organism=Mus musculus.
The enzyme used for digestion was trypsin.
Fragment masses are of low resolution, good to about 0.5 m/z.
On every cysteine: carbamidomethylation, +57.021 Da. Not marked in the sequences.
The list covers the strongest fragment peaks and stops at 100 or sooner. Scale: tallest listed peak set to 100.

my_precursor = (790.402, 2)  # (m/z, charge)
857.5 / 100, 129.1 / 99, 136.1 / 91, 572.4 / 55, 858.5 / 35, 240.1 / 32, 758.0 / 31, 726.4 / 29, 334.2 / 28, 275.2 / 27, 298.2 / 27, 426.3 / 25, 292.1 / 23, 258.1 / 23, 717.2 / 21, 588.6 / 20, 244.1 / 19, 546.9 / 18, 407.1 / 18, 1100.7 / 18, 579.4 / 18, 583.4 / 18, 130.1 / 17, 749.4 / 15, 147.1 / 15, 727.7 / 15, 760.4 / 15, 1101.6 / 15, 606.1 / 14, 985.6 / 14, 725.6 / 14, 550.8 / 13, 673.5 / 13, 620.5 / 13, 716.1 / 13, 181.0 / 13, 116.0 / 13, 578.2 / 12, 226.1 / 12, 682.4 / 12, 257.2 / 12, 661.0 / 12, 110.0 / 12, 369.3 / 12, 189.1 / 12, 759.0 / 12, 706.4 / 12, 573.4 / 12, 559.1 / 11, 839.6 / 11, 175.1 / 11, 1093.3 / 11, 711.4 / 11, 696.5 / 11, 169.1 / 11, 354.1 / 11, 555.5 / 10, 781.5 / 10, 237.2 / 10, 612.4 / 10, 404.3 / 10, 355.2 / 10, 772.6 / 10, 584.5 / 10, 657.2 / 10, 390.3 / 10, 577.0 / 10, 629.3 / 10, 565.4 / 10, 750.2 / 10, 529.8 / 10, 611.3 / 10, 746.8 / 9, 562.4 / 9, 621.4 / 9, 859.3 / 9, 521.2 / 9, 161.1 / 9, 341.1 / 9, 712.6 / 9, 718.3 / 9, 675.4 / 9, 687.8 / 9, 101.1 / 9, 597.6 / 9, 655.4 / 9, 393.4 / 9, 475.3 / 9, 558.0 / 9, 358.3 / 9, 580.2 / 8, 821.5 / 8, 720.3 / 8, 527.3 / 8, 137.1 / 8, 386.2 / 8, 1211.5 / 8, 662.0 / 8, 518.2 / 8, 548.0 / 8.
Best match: STYQDKPSTPAEKK
Posterior probability: 99%
Molecular formula: C68H110N18O25; From protein: Calpastatin (Cast, P51125)
Interpreted peaks: 857.5 (y8), 129.1 (y1-H2O), 136.1 (imm Y), 572.4 (y5), 858.5 (y8 isotope), 334.2 (b3-H2O), 275.2 (y2), 1100.7 (y10), 147.1 (y1), 760.4 (y7), 1101.6 (y10 isotope), 985.6 (y9), 550.8 (y10++), 673.5 (y6), 578.2 (b5-NH3), 257.2 (y2-H2O), 189.1 (b2), 706.4 (b6-NH3), 573.4 (y5 isotope), 696.5 (y12++), 781.5 (prec-H2O++), 404.3 (y3), 161.1 (a2), 655.4 (y6-H2O), 475.3 (y4)